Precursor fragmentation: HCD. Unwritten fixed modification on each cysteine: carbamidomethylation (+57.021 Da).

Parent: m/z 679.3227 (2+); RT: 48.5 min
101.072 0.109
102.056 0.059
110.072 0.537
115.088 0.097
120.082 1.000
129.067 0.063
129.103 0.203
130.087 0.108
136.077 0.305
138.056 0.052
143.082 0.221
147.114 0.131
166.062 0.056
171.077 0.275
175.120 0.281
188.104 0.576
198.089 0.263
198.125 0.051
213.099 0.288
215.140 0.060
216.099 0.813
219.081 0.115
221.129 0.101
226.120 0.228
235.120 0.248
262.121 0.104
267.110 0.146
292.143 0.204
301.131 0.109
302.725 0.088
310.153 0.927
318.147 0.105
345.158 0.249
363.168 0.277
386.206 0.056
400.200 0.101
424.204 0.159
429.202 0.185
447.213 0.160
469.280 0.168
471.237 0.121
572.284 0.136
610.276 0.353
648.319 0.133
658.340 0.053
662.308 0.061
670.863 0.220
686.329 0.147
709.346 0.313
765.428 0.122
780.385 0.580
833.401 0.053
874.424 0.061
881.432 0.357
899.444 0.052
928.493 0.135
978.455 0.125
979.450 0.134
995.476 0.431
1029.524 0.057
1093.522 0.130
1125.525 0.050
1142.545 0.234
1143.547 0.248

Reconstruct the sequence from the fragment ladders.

Taking the precursor at m/z 679.3227 with its charge of 2+, we get a neutral mass of 1356.631 Da.

For the y series, read from the C-terminus and start from water plus a proton (19.018):
y2 213.099: +194.081 = maybe G + H; order not shown
y3 310.153: +97.054 = P
y4 447.213: +137.060 = H
y5 610.276: +163.063 = Y
y6 709.346: +99.070 = V
y7 780.385: +71.039 = A
y8 881.432: +101.047 = T
y9 995.476: +114.044 = N
y10 1142.545: +147.069 = F
The last y ion falls 215.09 short of MH+, which corresponds to maybe N + T, or Q + S; order not shown

In the b series, reading runs from the N-terminus and begins at a proton (1.007):
b2 216.099: +215.092 = maybe N + T, or Q + S; order not shown
b3 363.168: +147.069 = F

Together the steps give <215.092>FNTAVYHP<194.081>, with each open stretch written as its mass.

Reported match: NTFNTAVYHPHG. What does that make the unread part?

NT accounts for the 215.092 gap (calc. 215.091).
HG accounts for the 194.081 gap (calc. 194.080).
The peptide's calculated mass is 1356.621 Da.

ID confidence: 99%
Interpreted peaks: 110.072: Imm-H, 120.082: Imm-F, 136.077: Imm-Y, 188.104: a2, 198.089: b2-H2O, 213.099: y2, 216.099: b2, 235.120: internal HP, 262.121: internal FN, 292.143: y3-H2O, 301.131: internal YH, 310.153: y3, 345.158: b3-H2O, 363.168: b3, 386.206: internal NTAV, 400.200: internal VYH, 429.202: y4-H2O, 447.213: y4, 471.237: internal AVYH, 610.276: y5, 709.346: y6, 780.385: y7, 881.432: y8, 978.455: y9-NH3, 979.450: y9-NH3 isotope, 995.476: y9, 1125.525: y10-NH3, 1142.545: y10, 1143.547: y10 isotope